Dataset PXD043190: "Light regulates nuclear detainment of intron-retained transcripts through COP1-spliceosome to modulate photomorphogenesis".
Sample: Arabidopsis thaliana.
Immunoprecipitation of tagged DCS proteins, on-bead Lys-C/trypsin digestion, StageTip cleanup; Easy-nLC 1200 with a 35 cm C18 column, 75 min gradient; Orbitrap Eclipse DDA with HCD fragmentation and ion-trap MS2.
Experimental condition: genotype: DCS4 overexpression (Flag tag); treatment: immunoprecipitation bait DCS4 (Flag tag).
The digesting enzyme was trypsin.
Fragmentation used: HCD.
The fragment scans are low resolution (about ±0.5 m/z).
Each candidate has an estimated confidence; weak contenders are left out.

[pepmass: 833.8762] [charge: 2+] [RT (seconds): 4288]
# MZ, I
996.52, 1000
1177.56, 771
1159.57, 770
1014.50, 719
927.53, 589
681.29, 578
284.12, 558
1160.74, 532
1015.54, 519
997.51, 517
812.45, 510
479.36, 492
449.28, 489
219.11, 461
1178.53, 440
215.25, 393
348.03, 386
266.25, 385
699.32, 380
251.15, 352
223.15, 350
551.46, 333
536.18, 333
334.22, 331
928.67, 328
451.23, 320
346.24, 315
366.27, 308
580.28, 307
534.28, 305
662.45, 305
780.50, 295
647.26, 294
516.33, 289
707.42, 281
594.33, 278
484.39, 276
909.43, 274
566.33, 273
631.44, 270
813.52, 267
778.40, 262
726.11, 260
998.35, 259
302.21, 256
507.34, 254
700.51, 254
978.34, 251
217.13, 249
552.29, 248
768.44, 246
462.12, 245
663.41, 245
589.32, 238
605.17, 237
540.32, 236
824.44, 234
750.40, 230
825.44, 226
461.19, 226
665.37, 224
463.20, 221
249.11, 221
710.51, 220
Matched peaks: 219.11 is b2 +FA | 334.22 is b3 +D | 449.28 is b4 +D | 536.18 is b5 +S | 699.32 is b6 +Y | 812.45 is b7 +L | 927.53 is b8 +D | 1014.50 is b9 +S | 1177.56 is b10 +Y | 681.29 is b6-H2O | 909.43 is b8-H2O | 996.52 is b9-H2O | 1159.57 is b10-H2O | 813.52 is b7+i | 928.67 is b8+i | 997.51 is b9-H2O+i | 1015.54 is b9+i | 1160.74 is b10-H2O+i | 1178.53 is b10+i
Candidate peptides:
1. FADDSYLDSYISTIG (confidence 0.99)
Modifications: none | Formula: C75H107N15O28 | Calculated mass: 1665.7410 Da | Precursor error: -1.9 ppm | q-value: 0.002 | Observed mass: 1665.738 Da | Specificity: one end was not made by the enzyme